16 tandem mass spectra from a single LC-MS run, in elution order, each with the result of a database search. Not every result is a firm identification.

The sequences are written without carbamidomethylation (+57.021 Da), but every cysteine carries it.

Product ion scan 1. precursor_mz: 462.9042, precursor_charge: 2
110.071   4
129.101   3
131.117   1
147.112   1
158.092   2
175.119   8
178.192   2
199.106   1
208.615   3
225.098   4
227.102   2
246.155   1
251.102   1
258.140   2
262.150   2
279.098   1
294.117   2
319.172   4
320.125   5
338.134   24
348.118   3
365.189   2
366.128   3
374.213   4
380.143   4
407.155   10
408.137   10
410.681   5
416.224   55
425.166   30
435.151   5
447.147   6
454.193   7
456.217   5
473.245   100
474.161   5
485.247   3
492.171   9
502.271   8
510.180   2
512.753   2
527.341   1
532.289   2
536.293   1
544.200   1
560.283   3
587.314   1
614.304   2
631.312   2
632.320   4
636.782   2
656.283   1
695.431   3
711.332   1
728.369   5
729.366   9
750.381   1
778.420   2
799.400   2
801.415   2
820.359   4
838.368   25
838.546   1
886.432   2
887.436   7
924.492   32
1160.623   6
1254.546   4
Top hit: no confident match
Several fragments fit a peptide of similar m/z: ICSHSAPEQQAR/3 at m/z 461.89, with 175.119 = y1, 246.155 = y2, 374.213 = y3, 502.271 = y4, 631.312 = y5, 656.283 = b6, 728.369 = y6, 886.432 = y8

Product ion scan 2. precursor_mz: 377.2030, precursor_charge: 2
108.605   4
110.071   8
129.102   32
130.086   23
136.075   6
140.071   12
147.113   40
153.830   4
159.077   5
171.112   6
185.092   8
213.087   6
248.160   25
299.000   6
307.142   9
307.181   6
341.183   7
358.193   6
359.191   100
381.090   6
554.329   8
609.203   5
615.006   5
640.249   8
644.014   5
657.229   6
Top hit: no confident match

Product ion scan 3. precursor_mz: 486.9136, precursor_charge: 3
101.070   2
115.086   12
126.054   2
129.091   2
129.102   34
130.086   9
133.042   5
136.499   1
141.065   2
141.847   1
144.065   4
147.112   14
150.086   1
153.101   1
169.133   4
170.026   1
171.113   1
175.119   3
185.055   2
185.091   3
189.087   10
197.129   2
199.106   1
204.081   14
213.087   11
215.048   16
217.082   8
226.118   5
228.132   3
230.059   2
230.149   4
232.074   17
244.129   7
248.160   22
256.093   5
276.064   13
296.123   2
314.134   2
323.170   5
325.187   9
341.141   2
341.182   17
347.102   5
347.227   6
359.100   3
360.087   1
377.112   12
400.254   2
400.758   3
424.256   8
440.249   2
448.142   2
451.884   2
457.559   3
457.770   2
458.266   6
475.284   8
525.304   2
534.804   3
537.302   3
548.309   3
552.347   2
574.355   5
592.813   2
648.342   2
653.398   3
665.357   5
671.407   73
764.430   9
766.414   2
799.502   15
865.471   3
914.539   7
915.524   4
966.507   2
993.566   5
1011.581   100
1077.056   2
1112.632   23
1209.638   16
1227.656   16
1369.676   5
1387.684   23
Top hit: ACDTPDKPVQVTK [confident, 99%]
Peak labels: 147.112 = y1 +K, 248.160 = y2 +T, 347.227 = y3 +V, 475.284 = y4 +Q, 574.355 = y5 +V, 671.407 = y6 +P, 799.502 = y7 +K, 400.254 = y7^2, 457.770 = y8^2 +D, 1011.581 = y9 +P, 1112.632 = y10 +T, 1227.656 = y11 +D, 1387.684 = y12 +C, 232.074 = b2 +AC, 347.102 = b3 +D, 129.102 = y1-H2O, 130.086 = y1-NH3, 230.149 = y2-H2O, 653.398 = y6-H2O, 993.566 = y9-H2O, 548.309 = y10-NH3^2, 1209.638 = y11-H2O, 1369.676 = y12-H2O, 204.081 = a2, 169.133 = internal PV-CO, 171.113 = internal TP-CO, 185.091 = internal PD-CO, 189.087 = internal DT-CO, 197.129 = internal PV, 199.106 = internal TP, 213.087 = internal PD, 217.082 = internal DT, 228.132 = internal VQ, 244.129 = internal DK, 276.064 = internal CD, 296.123 = internal DTP-H2O, 314.134 = internal DTP, 325.187 = internal PVQ, 341.182 = internal PDK, 359.100 = internal CDT-H2O, 377.112 = internal CDT, 424.256 = internal PVQV, 440.249 = internal DKPV, 525.304 = internal PVQVT, 537.302 = internal PDKPV, 665.357 = internal PDKPVQ, 101.070 = imm Q, 133.042 = imm C(cam)

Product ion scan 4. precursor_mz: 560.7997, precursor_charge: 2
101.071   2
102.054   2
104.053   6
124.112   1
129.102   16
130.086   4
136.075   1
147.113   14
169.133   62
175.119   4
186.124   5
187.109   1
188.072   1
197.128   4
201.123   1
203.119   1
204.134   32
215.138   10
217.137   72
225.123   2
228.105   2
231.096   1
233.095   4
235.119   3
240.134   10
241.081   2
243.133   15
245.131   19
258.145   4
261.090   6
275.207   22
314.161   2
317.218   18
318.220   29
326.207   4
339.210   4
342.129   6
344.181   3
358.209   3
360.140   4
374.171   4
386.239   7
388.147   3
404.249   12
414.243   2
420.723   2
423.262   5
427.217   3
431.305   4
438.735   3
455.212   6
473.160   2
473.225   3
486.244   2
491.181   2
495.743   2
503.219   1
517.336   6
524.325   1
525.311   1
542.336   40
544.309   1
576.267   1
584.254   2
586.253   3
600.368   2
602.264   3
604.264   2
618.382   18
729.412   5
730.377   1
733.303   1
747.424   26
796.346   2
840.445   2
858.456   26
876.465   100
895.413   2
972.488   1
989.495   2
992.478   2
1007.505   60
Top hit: MELETIKEK [confident, 99%]
Peak labels: 147.113 = y1 +K, 404.249 = y3 +KE, 517.336 = y4 +I, 618.382 = y5 +T, 747.424 = y6 +E, 261.090 = b2 +ME, 374.171 = b3 +L, 503.219 = b4 +E, 604.264 = b5 +T, 129.102 = y1-H2O, 130.086 = y1-NH3, 258.145 = y2-H2O, 386.239 = y3-H2O, 600.368 = y5-H2O, 729.412 = y6-H2O, 586.253 = b5-H2O, 233.095 = a2, 576.267 = a5, 102.054 = imm E, 104.053 = imm M

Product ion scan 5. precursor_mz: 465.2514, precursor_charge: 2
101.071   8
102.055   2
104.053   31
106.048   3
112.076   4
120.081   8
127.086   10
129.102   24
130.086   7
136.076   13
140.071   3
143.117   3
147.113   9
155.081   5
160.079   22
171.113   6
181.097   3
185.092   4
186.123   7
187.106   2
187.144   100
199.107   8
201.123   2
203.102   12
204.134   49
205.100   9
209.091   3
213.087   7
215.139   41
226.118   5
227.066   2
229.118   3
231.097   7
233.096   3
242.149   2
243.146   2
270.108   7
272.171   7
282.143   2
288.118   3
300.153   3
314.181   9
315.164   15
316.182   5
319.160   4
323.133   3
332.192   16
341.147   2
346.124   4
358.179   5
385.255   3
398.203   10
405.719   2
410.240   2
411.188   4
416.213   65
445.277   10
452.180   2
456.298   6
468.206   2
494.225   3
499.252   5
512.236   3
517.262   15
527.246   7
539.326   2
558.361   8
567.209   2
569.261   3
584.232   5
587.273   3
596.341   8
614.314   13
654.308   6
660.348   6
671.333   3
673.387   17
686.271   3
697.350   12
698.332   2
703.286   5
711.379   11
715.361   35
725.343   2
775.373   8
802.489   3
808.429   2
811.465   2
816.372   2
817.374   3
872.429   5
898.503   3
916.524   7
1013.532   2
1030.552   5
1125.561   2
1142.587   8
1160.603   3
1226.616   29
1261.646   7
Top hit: TLTPTPDGK [confident, 99%]
Peak labels: 147.113 = y1 +K, 204.134 = y2 +G, 319.160 = y3 +D, 416.213 = y4 +P, 517.262 = y5 +T, 614.314 = y6 +P, 715.361 = y7 +T, 215.139 = b2 +TL, 316.182 = b3 +T, 129.102 = y1-H2O, 130.086 = y1-NH3, 186.123 = y2-H2O, 187.106 = y2-NH3, 398.203 = y4-H2O, 499.252 = y5-H2O, 697.350 = y7-H2O, 698.332 = y7-NH3, 405.719 = y8-H2O^2, 187.144 = a2, 171.113 = internal TP-CO, 181.097 = internal TP-H2O, 185.092 = internal PD-CO, 199.107 = internal TP, 213.087 = internal PD, 270.108 = internal PDG, 282.143 = internal TPT-H2O, 300.153 = internal TPT, 411.188 = internal PTPD, 468.206 = internal PTPDG

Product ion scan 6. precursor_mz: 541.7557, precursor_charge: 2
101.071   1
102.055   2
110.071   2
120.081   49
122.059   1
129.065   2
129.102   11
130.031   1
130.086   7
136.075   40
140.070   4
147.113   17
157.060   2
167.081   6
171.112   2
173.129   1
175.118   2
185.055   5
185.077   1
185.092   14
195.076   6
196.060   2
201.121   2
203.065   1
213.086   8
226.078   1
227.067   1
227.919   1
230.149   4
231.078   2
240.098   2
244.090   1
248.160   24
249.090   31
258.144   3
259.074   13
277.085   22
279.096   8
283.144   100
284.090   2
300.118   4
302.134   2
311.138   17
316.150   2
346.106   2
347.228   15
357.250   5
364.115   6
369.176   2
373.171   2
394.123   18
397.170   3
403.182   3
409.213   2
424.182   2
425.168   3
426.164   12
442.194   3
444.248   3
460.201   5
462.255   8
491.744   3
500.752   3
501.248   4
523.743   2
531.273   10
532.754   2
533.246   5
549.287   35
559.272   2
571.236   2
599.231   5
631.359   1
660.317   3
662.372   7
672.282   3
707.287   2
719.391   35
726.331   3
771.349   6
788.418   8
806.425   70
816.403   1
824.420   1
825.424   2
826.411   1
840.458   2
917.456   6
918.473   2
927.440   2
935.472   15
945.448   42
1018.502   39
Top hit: M(ox)ESGLSDVTK [confident, 99%]
Peak labels: 147.113 = y1 +K, 248.160 = y2 +T, 347.228 = y3 +V, 462.255 = y4 +D, 549.287 = y5 +S, 662.372 = y6 +L, 719.391 = y7 +G, 806.425 = y8 +S, 935.472 = y9 +E, 277.085 = b2 +M(ox)E, 364.115 = b3 +S, 129.102 = y1-H2O, 130.086 = y1-NH3, 230.149 = y2-H2O, 444.248 = y4-H2O, 531.273 = y5-H2O, 788.418 = y8-H2O, 917.456 = y9-H2O, 213.086 = b2-CH4SO, 259.074 = b2-H2O, 300.118 = b3-CH4SO, 346.106 = b3-H2O, 672.282 = b7-CH4SO, 771.349 = b8-CH4SO, 249.090 = a2, 532.754 = prec-H2O^2, 533.246 = prec-NH3^2, 171.112 = internal GL, 173.129 = internal LS-CO, 185.055 = internal SD-H2O, 201.121 = internal LS, 203.065 = internal SD, 258.144 = internal SGL, 302.134 = internal SDV, 316.150 = internal LSD, 373.171 = internal GLSD, 403.182 = internal SDVT, 102.055 = imm E

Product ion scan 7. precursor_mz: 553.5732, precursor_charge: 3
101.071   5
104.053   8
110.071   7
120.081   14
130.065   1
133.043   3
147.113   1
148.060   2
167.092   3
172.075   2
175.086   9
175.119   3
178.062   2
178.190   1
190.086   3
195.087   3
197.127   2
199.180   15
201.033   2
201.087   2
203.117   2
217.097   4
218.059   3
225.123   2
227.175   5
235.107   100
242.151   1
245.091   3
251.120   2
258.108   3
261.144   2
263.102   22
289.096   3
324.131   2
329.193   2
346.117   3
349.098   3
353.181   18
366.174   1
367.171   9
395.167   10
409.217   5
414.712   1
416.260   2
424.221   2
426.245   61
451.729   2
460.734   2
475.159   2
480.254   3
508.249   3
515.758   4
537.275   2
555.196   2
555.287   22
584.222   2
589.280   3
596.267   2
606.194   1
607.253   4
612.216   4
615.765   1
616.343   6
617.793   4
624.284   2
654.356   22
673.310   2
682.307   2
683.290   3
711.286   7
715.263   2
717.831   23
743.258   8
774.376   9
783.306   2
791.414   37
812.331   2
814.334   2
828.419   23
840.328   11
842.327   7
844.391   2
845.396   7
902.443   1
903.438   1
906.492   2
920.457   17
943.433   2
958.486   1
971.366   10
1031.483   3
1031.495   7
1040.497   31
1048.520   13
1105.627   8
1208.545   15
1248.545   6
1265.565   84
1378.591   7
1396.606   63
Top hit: DFMGCQEHVEPGPR [confident, 99%]
Peak labels: 175.119 = y1 +R, 329.193 = y3 +GP, 426.245 = y4 +P, 555.287 = y5 +E, 654.356 = y6 +V, 791.414 = y7 +H, 920.457 = y8 +E, 460.734 = y8^2, 1048.520 = y9 +Q, 1208.545 = y10 +C, 1265.565 = y11 +G, 1396.606 = y12 +M, 263.102 = b2 +DF, 409.217 = y4-NH3, 537.275 = y5-H2O, 902.443 = y8-H2O, 903.438 = y8-NH3, 451.729 = y8-H2O^2, 1031.495 = y9-NH3, 515.758 = y9-H2O^2, 596.267 = y10-NH3^2, 1248.545 = y11-NH3, 624.284 = y11-H2O^2, 1378.591 = y12-H2O, 245.091 = b2-H2O, 235.107 = a2, 218.059 = internal GC, 258.108 = internal QE, 289.096 = internal CQ, 346.117 = internal GCQ, 349.098 = internal MGC, 366.174 = internal EHV, 395.167 = internal QEH, 475.159 = internal GCQE, 555.196 = internal CQEH, 101.071 = imm Q, 104.053 = imm M, 110.071 = imm H, 120.081 = imm F, 133.043 = imm C(cam)

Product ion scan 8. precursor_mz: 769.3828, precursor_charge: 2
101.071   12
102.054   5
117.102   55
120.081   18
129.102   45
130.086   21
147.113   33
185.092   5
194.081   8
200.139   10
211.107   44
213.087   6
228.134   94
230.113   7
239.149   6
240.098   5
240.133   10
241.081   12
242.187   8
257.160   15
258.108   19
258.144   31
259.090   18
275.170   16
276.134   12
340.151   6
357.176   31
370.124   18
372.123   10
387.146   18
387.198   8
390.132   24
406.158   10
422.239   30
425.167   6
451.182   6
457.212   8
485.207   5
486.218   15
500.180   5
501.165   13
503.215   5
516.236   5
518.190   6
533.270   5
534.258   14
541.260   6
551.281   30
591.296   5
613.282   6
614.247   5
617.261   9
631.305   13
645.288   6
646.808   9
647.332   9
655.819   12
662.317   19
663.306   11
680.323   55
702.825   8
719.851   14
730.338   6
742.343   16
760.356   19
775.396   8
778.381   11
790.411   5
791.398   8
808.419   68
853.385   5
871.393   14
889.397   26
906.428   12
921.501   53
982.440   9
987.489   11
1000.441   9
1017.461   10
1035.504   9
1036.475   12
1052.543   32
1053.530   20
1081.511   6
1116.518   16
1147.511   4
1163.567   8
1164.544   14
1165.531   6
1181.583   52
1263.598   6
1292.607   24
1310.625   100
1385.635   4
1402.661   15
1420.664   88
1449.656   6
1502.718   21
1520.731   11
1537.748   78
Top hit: VQEEMLKEEFQK [confident, 99%]
Peak labels: 147.113 = y1 +K, 275.170 = y2 +Q, 422.239 = y3 +F, 551.281 = y4 +E, 680.323 = y5 +E, 808.419 = y6 +K, 921.501 = y7 +L, 1052.543 = y8 +M, 1181.583 = y9 +E, 591.296 = y9^2, 1310.625 = y10 +E, 655.819 = y10^2, 719.851 = y11^2 +Q, 228.134 = b2 +VQ, 357.176 = b3 +E, 486.218 = b4 +E, 617.261 = b5 +M, 730.338 = b6 +L, 987.489 = b8 +KE, 1116.518 = b9 +E, 1263.598 = b10 +F, 129.102 = y1-H2O, 130.086 = y1-NH3, 257.160 = y2-H2O, 258.144 = y2-NH3, 533.270 = y4-H2O, 534.258 = y4-NH3, 662.317 = y5-H2O, 790.411 = y6-H2O, 791.398 = y6-NH3, 1035.504 = y8-NH3, 1163.567 = y9-H2O, 1292.607 = y10-H2O, 646.808 = y10-H2O^2, 1420.664 = y11-H2O, 211.107 = b2-NH3, 340.151 = b3-NH3, 200.139 = a2, 1537.748 = prec, 230.113 = internal QE-CO, 240.098 = internal QE-H2O, 241.081 = internal EE-H2O, 242.187 = internal LK, 258.108 = internal QE, 259.090 = internal EE, 276.134 = internal FQ, 372.123 = internal EEM-H2O, 390.132 = internal EEM, 406.158 = internal EEF, 503.215 = internal EEML, 518.190 = internal QEEM, 101.071 = imm Q, 102.054 = imm E, 120.081 = imm F

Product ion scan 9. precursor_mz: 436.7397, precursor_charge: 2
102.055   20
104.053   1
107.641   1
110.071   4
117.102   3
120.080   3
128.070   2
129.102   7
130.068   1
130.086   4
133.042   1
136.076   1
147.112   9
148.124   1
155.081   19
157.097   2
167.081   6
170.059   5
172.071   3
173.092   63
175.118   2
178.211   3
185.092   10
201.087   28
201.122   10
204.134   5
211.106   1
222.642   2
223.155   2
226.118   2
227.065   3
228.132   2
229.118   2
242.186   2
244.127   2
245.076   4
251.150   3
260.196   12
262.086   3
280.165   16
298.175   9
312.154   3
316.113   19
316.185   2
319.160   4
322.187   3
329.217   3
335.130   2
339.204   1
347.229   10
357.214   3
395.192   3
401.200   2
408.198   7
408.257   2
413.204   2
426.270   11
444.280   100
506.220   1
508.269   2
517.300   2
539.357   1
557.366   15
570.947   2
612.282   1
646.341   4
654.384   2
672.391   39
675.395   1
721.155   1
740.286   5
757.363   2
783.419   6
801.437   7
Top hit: AEDIPSLK [confident, 99%]
Peak labels: 147.112 = y1 +K, 260.196 = y2 +L, 347.229 = y3 +S, 444.280 = y4 +P, 222.642 = y4^2, 557.366 = y5 +I, 672.391 = y6 +D, 801.437 = y7 +E, 201.087 = b2 +AE, 316.113 = b3 +D, 129.102 = y1-H2O, 130.086 = y1-NH3, 242.186 = y2-H2O, 329.217 = y3-H2O, 426.270 = y4-H2O, 539.357 = y5-H2O, 654.384 = y6-H2O, 783.419 = y7-H2O, 173.092 = a2, 157.097 = internal PS-CO, 167.081 = internal PS-H2O, 185.092 = internal PS, 201.122 = internal SL, 227.065 = internal ED-H2O, 229.118 = internal DI, 245.076 = internal ED, 280.165 = internal IPS-H2O, 298.175 = internal IPS, 413.204 = internal DIPS, 102.055 = imm E

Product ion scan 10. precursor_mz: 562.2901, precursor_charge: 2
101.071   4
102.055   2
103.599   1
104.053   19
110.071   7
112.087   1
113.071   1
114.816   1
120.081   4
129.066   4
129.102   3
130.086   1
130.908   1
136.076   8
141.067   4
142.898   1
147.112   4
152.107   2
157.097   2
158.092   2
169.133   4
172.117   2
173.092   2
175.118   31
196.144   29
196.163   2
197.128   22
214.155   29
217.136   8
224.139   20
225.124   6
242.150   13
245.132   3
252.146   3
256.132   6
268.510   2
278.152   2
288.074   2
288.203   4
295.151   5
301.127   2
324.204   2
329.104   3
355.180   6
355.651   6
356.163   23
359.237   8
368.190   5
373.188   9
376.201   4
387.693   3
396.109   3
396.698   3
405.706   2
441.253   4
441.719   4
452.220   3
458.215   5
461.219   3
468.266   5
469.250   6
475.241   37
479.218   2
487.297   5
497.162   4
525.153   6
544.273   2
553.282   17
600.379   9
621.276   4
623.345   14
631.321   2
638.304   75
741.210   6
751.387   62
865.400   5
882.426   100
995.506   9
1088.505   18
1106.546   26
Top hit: QLMLYYHR [confident, 99%]
Peak labels: 175.118 = y1 +R, 475.241 = y3 +YH, 638.304 = y4 +Y, 751.387 = y5 +L, 376.201 = y5^2, 882.426 = y6 +M, 441.719 = y6^2, 995.506 = y7 +L, 242.150 = b2 +QL, 373.188 = b3 +M, 158.092 = y1-NH3, 295.151 = y2-NH3, 458.215 = y3-NH3, 621.276 = y4-NH3, 865.400 = y6-NH3, 224.139 = b2-H2O, 225.124 = b2-NH3, 355.180 = b3-H2O, 356.163 = b3-NH3, 468.266 = b4-H2O, 469.250 = b4-NH3, 631.321 = b5-H2O, 101.071 = a1, 214.155 = a2, 553.282 = prec-H2O^2, 217.136 = internal LM-CO, 245.132 = internal LM, 301.127 = internal YH, 104.053 = imm M, 110.071 = imm H, 112.087 = imm R-NH3, 136.076 = imm Y

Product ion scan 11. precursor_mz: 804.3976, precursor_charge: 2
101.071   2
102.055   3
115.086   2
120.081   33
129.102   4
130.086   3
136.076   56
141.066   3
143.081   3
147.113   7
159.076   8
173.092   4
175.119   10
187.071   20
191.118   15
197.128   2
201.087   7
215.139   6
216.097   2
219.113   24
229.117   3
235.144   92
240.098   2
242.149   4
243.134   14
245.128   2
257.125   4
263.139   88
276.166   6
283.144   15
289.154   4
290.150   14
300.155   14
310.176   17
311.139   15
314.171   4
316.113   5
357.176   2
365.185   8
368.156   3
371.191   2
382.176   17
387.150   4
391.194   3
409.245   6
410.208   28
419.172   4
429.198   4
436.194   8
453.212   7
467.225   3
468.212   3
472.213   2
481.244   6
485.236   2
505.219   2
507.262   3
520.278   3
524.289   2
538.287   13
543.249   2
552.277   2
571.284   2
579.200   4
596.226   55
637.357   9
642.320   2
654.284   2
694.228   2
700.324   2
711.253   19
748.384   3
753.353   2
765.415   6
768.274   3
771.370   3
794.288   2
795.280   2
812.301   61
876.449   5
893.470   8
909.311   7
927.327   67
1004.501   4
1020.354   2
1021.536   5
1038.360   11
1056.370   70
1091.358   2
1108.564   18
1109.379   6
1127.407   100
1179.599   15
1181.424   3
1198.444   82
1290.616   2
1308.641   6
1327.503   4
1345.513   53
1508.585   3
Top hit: GELEASQQQVEVYK [confident, 99%]
Peak labels: 147.113 = y1 +K, 310.176 = y2 +Y, 409.245 = y3 +V, 538.287 = y4 +E, 637.357 = y5 +V, 765.415 = y6 +Q, 893.470 = y7 +Q, 1021.536 = y8 +Q, 1108.564 = y9 +S, 1179.599 = y10 +A, 1308.641 = y11 +E, 187.071 = b2 +GE, 300.155 = b3 +L, 429.198 = b4 +E, 129.102 = y1-H2O, 130.086 = y1-NH3, 520.278 = y4-H2O, 748.384 = y6-NH3, 876.449 = y7-NH3, 1004.501 = y8-NH3, 159.076 = a2, 101.071 = imm Q, 102.055 = imm E, 136.076 = imm Y

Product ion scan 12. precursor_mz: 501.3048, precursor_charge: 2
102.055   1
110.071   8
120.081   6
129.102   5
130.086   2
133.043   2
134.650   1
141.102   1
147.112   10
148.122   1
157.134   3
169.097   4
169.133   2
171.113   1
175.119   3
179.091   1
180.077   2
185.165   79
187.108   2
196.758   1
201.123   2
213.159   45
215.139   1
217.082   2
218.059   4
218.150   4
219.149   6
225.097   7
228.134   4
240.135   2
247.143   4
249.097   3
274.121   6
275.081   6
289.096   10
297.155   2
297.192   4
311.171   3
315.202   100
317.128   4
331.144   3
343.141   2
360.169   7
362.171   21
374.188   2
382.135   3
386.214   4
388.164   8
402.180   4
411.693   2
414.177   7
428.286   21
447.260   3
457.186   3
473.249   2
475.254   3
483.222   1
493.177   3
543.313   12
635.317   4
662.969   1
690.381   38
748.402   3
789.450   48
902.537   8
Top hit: VLVFDIPAK [confident, 99%]
Peak labels: 147.112 = y1 +K, 218.150 = y2 +A, 315.202 = y3 +P, 428.286 = y4 +I, 543.313 = y5 +D, 690.381 = y6 +F, 789.450 = y7 +V, 902.537 = y8 +L, 213.159 = b2 +VL, 129.102 = y1-H2O, 130.086 = y1-NH3, 201.123 = y2-NH3, 297.192 = y3-H2O, 185.165 = a2, 141.102 = internal PA-CO, 169.097 = internal PA, 219.149 = internal VF-CO, 247.143 = internal VF, 362.171 = internal VFD, 475.254 = internal LVFD, 120.081 = imm F

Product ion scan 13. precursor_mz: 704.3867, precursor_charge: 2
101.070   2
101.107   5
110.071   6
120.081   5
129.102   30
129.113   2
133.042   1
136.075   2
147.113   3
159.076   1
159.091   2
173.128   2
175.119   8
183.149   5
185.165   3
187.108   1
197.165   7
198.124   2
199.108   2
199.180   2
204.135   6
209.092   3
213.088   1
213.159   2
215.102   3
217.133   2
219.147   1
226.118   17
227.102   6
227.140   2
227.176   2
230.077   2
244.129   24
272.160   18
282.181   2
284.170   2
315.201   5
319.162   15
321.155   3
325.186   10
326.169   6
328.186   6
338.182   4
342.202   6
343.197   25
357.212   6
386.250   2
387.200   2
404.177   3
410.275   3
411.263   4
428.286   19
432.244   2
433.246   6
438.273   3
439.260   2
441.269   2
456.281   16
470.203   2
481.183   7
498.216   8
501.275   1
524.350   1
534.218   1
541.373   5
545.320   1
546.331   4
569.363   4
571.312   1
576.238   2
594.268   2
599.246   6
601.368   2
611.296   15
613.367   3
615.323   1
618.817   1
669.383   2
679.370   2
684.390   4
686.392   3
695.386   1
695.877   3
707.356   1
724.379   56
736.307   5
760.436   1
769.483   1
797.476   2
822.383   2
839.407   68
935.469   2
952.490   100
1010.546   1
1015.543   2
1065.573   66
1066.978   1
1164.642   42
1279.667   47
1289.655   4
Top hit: KDVIIDLLCYR [confident, 99%]
Peak labels: 175.119 = y1 +R, 338.182 = y2 +Y, 498.216 = y3 +C, 611.296 = y4 +L, 724.379 = y5 +L, 839.407 = y6 +D, 952.490 = y7 +I, 1065.573 = y8 +I, 1164.642 = y9 +V, 1279.667 = y10 +D, 244.129 = b2 +KD, 343.197 = b3 +V, 456.281 = b4 +I, 569.363 = b5 +I, 684.390 = b6 +D, 797.476 = b7 +L, 321.155 = y2-NH3, 481.183 = y3-NH3, 594.268 = y4-NH3, 707.356 = y5-NH3, 822.383 = y6-NH3, 935.469 = y7-NH3, 226.118 = b2-H2O, 227.102 = b2-NH3, 325.186 = b3-H2O, 326.169 = b3-NH3, 438.273 = b4-H2O, 101.107 = a1, 315.201 = a3, 428.286 = a4, 541.373 = a5, 769.483 = a7, 695.386 = prec-H2O^2, 695.877 = prec-NH3^2, 185.165 = internal VI-CO, 187.108 = internal DV-CO, 199.180 = internal II-CO, 213.159 = internal VI, 215.102 = internal DV, 227.176 = internal II, 328.186 = internal DVI, 342.202 = internal IID, 441.269 = internal DVII, 129.113 = imm R, 133.042 = imm C(cam), 136.075 = imm Y

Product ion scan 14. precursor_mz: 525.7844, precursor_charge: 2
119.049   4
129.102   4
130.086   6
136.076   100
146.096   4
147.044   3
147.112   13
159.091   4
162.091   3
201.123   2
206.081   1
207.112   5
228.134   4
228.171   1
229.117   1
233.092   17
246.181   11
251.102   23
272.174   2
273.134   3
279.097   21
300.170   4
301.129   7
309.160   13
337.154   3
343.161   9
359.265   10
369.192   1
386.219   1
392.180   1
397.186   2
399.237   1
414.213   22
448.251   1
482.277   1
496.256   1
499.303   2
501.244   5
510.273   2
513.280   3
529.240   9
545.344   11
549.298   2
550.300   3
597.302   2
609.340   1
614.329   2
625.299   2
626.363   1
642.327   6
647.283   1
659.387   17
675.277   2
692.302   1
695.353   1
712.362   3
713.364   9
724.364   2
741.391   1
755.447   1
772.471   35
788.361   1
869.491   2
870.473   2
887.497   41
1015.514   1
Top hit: YDLNWLVK [confident, 99%]
Peak labels: 147.112 = y1 +K, 246.181 = y2 +V, 359.265 = y3 +L, 545.344 = y4 +W, 659.387 = y5 +N, 772.471 = y6 +L, 887.497 = y7 +D, 279.097 = b2 +YD, 392.180 = b3 +L, 692.302 = b5 +NW, 129.102 = y1-H2O, 130.086 = y1-NH3, 228.171 = y2-H2O, 755.447 = y6-NH3, 869.491 = y7-H2O, 870.473 = y7-NH3, 675.277 = b5-NH3, 788.361 = b6-NH3, 251.102 = a2, 201.123 = internal DL-CO, 228.134 = internal LN, 229.117 = internal DL, 272.174 = internal WL-CO, 273.134 = internal NW-CO, 300.170 = internal WL, 301.129 = internal NW, 343.161 = internal DLN, 399.237 = internal WLV, 414.213 = internal LNW, 513.280 = internal NWLV, 529.240 = internal DLNW, 136.076 = imm Y, 159.091 = imm W

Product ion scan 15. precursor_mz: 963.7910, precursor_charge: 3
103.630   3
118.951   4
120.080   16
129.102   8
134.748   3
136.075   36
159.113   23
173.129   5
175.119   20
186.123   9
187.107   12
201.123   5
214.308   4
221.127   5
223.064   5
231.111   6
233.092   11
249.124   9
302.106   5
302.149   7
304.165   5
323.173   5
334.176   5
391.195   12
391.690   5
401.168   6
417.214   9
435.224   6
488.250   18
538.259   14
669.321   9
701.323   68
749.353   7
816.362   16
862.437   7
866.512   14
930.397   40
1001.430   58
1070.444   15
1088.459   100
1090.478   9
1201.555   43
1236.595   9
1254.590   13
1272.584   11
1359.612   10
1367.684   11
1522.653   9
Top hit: SVFTAYGKPSESIYSALSANDYFSER [confident, 99%]
Peak labels: 175.119 = y1 +R, 304.165 = y2 +E, 391.195 = y3 +S, 538.259 = y4 +F, 701.323 = y5 +Y, 816.362 = y6 +D, 930.397 = y7 +N, 1001.430 = y8 +A, 1088.459 = y9 +S, 1201.555 = y10 +L, 1272.584 = y11 +A, 1359.612 = y12 +S, 1522.653 = y13 +Y, 187.107 = b2 +SV, 334.176 = b3 +F, 435.224 = b4 +T, 669.321 = b6 +AY, 1254.590 = b12, 1367.684 = b13 +I, 1070.444 = y9-H2O, 417.214 = b4-H2O, 488.250 = b5-H2O, 1236.595 = b12-H2O, 159.113 = a2, 173.129 = internal SI-CO, 186.123 = internal GK, 201.123 = internal SI, 221.127 = internal FT-CO, 231.111 = internal FT-H2O, 249.124 = internal FT, 401.168 = internal PSES, 120.080 = imm F, 136.075 = imm Y

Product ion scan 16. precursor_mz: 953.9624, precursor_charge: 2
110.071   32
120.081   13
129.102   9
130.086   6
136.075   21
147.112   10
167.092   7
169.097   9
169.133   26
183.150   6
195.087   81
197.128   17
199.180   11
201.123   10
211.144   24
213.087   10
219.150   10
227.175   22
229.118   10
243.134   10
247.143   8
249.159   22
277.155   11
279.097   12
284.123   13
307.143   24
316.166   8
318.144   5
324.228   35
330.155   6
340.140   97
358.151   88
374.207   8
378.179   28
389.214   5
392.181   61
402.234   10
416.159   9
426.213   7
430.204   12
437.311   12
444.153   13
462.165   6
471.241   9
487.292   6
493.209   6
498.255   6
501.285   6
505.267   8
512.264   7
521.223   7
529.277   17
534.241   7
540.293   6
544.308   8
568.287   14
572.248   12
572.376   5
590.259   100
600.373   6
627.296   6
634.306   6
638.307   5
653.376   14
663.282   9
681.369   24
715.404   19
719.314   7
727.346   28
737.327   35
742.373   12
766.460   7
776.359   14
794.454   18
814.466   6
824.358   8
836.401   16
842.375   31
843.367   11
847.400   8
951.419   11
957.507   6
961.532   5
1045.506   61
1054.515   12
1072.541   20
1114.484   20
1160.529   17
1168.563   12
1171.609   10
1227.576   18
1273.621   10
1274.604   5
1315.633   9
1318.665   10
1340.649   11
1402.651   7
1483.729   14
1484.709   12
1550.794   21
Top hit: LYDLELDPTALEEEEK [confident, 99%]
Peak labels: 147.112 = y1 +K, 534.241 = y4 +EEE, 663.282 = y5 +E, 776.359 = y6 +L, 847.400 = y7 +A, 1045.506 = y9 +PT, 1160.529 = y10 +D, 1273.621 = y11 +L, 1402.651 = y12 +E, 277.155 = b2 +LY, 392.181 = b3 +D, 505.267 = b4 +L, 634.306 = b5 +E, 129.102 = y1-H2O, 130.086 = y1-NH3, 572.248 = y10-NH3^2, 1484.709 = b13-H2O, 249.159 = a2, 136.075 = imm Y

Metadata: The study provides deep proteomes of cell line models used in SARS-CoV-2 research (Calu-3, Caco-2, ACE2-transfected A549, Vero E6) and follows proteome changes upon SARS-CoV-2 infection of Vero E6 cells. It also builds spectral libraries for DIA and PRM assays of viral proteins. Sample details: material: cells. Digested with trypsin. The experiment used Orbitrap Fusion Lumos as its mass spectrometer.